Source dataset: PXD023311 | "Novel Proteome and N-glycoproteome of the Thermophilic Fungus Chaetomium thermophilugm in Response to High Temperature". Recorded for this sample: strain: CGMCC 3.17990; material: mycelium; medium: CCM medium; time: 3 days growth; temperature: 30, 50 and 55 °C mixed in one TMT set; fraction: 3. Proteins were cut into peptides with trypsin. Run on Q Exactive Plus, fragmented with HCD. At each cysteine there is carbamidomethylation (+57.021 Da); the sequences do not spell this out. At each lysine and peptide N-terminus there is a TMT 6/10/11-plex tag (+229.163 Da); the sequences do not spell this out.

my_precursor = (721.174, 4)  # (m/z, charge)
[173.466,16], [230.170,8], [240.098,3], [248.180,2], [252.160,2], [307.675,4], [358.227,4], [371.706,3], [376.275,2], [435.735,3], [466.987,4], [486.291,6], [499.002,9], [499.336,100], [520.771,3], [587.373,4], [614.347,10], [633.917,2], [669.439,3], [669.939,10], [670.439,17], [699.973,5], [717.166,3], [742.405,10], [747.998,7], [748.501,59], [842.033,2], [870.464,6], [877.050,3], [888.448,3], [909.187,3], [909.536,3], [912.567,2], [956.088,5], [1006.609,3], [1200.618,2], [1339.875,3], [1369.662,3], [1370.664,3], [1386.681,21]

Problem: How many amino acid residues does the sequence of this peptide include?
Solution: 18 amino acid residues.

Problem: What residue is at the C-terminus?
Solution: The residue is lysine (K).

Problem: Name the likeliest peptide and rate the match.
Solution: QQQQQTSAAADPPKKPNK [99%]

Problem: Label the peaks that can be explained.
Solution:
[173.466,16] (?), [230.170,8] (whole tag), [240.098,3] (?), [248.180,2] (?), [252.160,2] (?), [307.675,4] (?), [358.227,4] (b1), [371.706,3] (?), [376.275,2] (y1), [435.735,3] (?), [466.987,4] (y6+++), [486.291,6] (b2), [499.002,9] (?), [499.336,100] (y7+++), [520.771,3] (?), [587.373,4] (y3), [614.347,10] (b3), [633.917,2] (?), [669.439,3] (?), [669.939,10] (?), [670.439,17] (?), [699.973,5] (y6++), [717.166,3] (?), [742.405,10] (b4), [747.998,7] (?), [748.501,59] (y7++), [842.033,2] (?), [870.464,6] (b5), [877.050,3] (y10++), [888.448,3] (?), [909.187,3] (?), [909.536,3] (?), [912.567,2] (y11++), [956.088,5] (y12++), [1006.609,3] (y13++), [1200.618,2] (b9), [1339.875,3] (?), [1369.662,3] (b11-NH3), [1370.664,3] (b11-NH3 isotope), [1386.681,21] (b11)

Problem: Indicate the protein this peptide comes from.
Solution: Uncharacterized protein (CTHT_0000880, G0RYX1, Chaetomium thermophilum), residues 804 to 821.

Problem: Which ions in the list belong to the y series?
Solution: y1, y3, y6, y7, y10, y11, y12 and y13.

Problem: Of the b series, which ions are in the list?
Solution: b1, b2, b3, b4, b5, b9 and b11.